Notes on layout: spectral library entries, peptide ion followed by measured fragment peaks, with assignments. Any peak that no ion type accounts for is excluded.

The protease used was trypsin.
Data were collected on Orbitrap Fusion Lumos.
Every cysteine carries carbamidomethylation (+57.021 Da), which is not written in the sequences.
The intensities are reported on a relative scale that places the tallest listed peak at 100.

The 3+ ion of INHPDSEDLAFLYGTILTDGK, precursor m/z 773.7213
120.081	74 "imm(F)"
129.102	5 "y(1)-H2O"
136.075	28 "imm(Y)"
147.112	7 "y(1)"
201.123	14 "DL-CO internal"
204.134	12 "y(2)"
229.118	7 "DL internal"
319.161	14 "y(3)"
365.193	11 "b(3)"
420.208	31 "y(4)"
454.694	11 "b(8)^2+"
533.293	23 "y(5)"
646.377	15 "y(6)"
804.445	56 "y(8)"
908.371	46 "b(8)"
967.510	85 "y(9)"
1021.456	41 "b(9)"
1064.506	9 "a(10)"
1080.584	16 "y(10)"
1092.494	100 "b(10)"
1239.560	49 "b(11)"
1352.646	13 "b(12)"
Match confidence: 0.99